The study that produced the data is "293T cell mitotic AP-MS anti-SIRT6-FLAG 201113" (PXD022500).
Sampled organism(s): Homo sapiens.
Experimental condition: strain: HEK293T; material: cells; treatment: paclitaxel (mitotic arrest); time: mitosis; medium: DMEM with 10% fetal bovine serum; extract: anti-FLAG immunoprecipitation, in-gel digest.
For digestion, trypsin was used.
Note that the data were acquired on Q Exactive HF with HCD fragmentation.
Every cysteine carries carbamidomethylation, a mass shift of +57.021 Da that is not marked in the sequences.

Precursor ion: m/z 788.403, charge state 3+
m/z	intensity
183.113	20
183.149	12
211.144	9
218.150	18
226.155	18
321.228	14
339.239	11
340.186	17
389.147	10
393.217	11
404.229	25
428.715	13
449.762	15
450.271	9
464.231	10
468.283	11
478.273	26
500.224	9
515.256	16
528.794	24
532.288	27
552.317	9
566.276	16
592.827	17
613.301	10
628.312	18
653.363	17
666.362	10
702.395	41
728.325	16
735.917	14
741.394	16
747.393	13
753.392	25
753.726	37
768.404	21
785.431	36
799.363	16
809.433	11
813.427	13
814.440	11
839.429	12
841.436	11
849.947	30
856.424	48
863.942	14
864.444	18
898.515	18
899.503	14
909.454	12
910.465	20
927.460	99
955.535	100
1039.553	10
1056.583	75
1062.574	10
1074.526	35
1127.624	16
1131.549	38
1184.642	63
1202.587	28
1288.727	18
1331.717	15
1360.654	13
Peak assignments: -
Suggested sequence: no reliable match
Neutral mass: 2362.187 Da